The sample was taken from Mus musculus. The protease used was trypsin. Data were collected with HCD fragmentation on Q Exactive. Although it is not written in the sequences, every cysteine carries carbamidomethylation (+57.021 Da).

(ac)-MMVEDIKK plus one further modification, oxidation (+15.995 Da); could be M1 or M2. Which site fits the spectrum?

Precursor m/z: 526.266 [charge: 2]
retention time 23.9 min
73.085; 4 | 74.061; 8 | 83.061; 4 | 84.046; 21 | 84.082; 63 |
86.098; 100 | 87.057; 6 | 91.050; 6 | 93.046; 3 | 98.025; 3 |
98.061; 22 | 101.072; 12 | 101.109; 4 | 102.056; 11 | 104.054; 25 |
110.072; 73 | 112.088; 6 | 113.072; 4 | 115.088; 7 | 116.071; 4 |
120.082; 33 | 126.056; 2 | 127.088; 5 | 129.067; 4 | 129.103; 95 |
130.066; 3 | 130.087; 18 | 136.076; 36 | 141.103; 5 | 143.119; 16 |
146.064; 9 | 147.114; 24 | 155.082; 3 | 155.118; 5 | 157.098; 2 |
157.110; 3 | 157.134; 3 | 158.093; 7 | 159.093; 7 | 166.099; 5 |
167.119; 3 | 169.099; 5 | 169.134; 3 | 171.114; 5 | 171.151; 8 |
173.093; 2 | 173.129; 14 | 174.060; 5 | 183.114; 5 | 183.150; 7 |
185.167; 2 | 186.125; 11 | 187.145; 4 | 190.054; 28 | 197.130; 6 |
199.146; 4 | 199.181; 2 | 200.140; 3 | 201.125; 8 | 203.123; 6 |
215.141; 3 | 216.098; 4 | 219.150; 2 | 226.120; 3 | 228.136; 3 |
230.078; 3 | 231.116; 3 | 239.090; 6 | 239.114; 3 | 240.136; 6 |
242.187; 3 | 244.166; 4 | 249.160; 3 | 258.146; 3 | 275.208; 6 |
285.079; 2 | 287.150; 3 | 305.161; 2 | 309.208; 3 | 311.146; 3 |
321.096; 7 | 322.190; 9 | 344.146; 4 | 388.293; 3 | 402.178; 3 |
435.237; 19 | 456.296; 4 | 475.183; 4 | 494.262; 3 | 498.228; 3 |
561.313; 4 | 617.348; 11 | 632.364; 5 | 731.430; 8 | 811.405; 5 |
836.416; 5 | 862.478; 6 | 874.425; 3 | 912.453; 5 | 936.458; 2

M1 fits b1 at 190.054 and y7 at 862.478; the alternative, M2, fails to. The modification is located at M1, i.e. (ac)-M(ox)MVEDIKK.

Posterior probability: 95%
Peak labels:
mz,ion
147.114,y1
275.208,y2
388.293,y3
632.364,y5
731.430,y6
862.478,y7
190.054,b1
321.096,b2
129.103,y1-H2O
130.087,y1-NH3
494.262,prec-CH4SO(2+)
344.146,int. VED
84.046,imm E-H2O
84.082,imm K-NH3
86.098,imm L/I
101.109,imm K
102.056,imm E
104.054,imm M